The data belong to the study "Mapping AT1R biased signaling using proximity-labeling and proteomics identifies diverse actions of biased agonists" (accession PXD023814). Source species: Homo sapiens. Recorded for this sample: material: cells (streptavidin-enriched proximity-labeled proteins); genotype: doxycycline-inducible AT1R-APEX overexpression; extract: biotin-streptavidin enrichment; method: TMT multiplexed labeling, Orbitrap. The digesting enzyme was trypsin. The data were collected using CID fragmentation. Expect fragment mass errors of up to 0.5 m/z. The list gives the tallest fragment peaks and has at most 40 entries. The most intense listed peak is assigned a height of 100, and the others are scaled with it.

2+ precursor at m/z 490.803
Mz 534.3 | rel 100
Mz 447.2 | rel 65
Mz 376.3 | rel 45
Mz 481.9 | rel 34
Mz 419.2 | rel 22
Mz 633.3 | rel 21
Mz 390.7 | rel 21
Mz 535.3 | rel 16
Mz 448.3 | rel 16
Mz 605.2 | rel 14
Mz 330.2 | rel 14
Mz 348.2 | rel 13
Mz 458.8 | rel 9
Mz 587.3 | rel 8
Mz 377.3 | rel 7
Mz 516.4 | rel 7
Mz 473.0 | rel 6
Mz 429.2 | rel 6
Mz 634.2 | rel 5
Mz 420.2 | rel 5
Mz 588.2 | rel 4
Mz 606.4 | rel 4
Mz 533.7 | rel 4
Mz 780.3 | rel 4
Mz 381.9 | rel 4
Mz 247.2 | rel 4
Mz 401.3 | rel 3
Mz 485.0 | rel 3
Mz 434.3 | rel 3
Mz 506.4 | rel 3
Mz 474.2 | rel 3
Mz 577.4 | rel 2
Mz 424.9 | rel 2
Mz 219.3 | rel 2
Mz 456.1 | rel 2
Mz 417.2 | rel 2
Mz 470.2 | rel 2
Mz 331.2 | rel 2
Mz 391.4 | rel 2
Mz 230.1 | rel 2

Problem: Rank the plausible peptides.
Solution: LSFVSAK[TMT6plex] (confidence 99%)

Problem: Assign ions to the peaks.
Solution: 330.2 b3-H2O+, 348.2 b3+, 376.3 y1+, 377.3 y1+ iso1, 390.7 y5++, 419.2 a4+, 434.3 y6++, 447.2 b4+ or y2+, 481.9 p-H2O++, 534.3 y3+ or b5+, 587.3 b6-H2O+, 605.2 b6+, 606.4 b6+ iso1, 633.3 y4+, 634.2 y4+ iso1

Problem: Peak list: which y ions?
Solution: y1, y4, y5 and y6.

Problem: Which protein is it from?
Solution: Nectin-2 (NECTIN2, Q92692), residues 103 to 109.

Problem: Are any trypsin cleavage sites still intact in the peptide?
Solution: No missed cleavages.